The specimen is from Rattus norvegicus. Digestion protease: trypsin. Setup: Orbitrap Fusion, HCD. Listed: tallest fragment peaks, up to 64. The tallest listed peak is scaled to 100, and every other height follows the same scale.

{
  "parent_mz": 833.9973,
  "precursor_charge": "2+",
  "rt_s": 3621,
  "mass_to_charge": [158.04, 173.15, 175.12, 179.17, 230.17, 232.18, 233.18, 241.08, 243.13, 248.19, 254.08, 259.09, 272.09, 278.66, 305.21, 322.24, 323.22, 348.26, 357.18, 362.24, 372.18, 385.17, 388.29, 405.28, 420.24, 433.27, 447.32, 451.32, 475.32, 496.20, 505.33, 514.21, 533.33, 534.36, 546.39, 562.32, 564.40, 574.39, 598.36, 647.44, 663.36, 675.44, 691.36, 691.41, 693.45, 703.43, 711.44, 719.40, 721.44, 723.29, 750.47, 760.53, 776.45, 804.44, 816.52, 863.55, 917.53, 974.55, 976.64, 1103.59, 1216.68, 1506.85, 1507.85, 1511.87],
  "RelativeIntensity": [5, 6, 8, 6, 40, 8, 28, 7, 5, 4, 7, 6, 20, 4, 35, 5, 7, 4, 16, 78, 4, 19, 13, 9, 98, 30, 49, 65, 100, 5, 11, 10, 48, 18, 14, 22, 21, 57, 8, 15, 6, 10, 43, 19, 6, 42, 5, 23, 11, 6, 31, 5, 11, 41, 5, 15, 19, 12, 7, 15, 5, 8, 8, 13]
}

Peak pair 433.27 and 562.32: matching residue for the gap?
The spacing of 129.05 matches glutamate (E), whose residue mass is 129.04.

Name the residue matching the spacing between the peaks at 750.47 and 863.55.
The residue mass of leucine or isoleucine (L/I) is 113.08, which matches the gap of 113.08.

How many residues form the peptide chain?
The peptide is 9 residues long.

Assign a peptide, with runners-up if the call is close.
(+304.21)-QEELLGELK(+304.21), high, 99%

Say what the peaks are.
305.21	whole tag
372.18	int EEL
405.28	a1
433.27	b1
451.32	y1
546.39	y2-H2O
562.32	b2
564.40	y2
663.36	a3
675.44	y3-H2O
691.36	b3
693.45	y3
750.47	y4
776.45	a4
804.44	b4
863.55	y5
917.53	b5
974.55	b6
976.64	y6
1103.59	b7
1216.68	b8

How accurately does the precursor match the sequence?
The expected m/z is 833.9972, making the error +0.1 ppm.

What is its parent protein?
URI1, prefoldin-like chaperone (Uri1, A0ABK0M3M5), residues 274 to 282.